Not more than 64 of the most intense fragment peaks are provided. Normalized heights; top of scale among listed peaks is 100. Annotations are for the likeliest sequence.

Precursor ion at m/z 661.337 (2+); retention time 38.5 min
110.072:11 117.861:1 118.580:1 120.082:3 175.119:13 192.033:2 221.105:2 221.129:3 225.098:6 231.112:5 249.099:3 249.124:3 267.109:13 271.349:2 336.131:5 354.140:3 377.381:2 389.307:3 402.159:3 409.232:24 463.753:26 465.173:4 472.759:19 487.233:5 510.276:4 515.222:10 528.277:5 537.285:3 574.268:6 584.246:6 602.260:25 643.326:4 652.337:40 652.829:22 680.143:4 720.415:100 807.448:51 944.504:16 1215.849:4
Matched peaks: {"y6": 720.415, "y7": 807.448, "parent-H2O^2": 652.337, "y8-H2O^2": 463.753, "b5": 602.260, "y3": 409.232, "parent-NH3^2": 652.829, "y8^2": 472.759, "y8": 944.504, "y1": 175.119, "int(EH)": 267.109, "Imm-H": 110.072, "b4": 515.222, "int(HS)": 225.098, "b5-H2O": 584.246, "a4": 487.233, "b2-H2O": 231.112, "int(EHS-H2O)": 336.131, "y9-H2O^2": 528.277, "y4": 510.276, "int(EH-H2O)": 249.099, "Imm-F": 120.082, "y9^2": 537.285, "b2": 249.124, "a2": 221.129, "int(EHS)": 354.140}
What it could be:
1. FTEHSPLTPHR 99%
Mods: none | Monoisotopic mass: 1320.6575 Da | Matched intensity: 92% | Bonds covered: 7 of 10 | Protein: Ciliary neurotrophic factor (CNTF, P26441) | Location: 3-13 | Organism: Homo sapiens | Neutral mass: 1320.659 Da | Order taken from the database: F1-T2, P6-L7, P9-H10

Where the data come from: The specimen is from Homo sapiens. Fragmentation | HCD.